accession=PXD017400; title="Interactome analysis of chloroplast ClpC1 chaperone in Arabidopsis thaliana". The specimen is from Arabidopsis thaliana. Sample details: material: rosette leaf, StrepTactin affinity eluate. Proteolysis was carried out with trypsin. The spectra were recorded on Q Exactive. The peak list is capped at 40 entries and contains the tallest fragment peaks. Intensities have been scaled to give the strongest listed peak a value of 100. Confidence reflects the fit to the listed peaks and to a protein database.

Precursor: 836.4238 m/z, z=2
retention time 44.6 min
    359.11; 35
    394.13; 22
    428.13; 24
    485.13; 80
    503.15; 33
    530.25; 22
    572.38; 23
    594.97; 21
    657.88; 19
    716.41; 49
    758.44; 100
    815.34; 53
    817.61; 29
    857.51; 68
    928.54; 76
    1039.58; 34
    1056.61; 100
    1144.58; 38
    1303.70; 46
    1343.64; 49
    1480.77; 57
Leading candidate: (-17.03)-QC(+57.02)SSGLQAVADVAAAIK
Estimated confidence: probable
Error: +2.0 ppm
Bonds covered: 6 of 16
Precursor neutral mass: 1670.833 Da
Residues whose order the peaks leave open: Q1-G5, A10-D11, V12-K17
Fragment ions:
  428.13 b4-18
  503.15 b5
  572.38 y6
  758.44 y8
  815.34 b8
  857.51 y9
  928.54 y10
  1039.58 y11-17
  1056.61 y11